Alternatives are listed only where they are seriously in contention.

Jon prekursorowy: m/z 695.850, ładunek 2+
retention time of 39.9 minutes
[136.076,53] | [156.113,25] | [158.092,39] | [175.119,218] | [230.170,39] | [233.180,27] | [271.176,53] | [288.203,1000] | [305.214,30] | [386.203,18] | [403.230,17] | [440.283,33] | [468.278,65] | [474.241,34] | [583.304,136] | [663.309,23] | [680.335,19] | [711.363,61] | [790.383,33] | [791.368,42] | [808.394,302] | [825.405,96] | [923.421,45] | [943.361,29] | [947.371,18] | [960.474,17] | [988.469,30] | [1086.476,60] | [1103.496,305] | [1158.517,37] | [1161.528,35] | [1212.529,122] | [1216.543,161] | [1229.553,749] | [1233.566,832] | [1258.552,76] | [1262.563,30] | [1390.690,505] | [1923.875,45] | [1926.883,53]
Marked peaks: y1 = 175.119, y2 = 288.203, y3 = 403.230, y5 = 680.335, y6 = 808.394, y7 = 923.421, b1 = 468.278, b2 = 583.304, b3 = 711.363, b4 = 825.405, b5 = 988.469, b6 = 1103.496, y1-17 = 158.092, y2-17 = 271.176, y3-17 = 386.203, y5-17 = 663.309, y6-18 = 790.383, y6-17 = 791.368, b6-17 = 1086.476, a1 = 440.283, a5 = 960.474, precursor = 1390.690, immonium Y = 136.076, cleaved tag = 305.214
Best hit: [TMTpro]-YDQNYDIR (prob. 99%)
PTMs: a TMTpro tag on the N-terminus
Matched intensity: 58%
Cleavages seen: 7 of 7
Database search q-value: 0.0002
Measured neutral mass: 1389.685 Da
Order not fixed by the main ion series: none

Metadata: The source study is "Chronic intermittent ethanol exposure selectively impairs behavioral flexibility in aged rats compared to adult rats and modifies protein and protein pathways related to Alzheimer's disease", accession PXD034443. Organism: Rattus norvegicus. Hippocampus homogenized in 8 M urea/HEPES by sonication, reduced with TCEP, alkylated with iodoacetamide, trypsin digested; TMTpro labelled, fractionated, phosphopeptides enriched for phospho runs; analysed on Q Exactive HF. The sample was digested using trypsin. The instrument in this experiment was Q Exactive HF.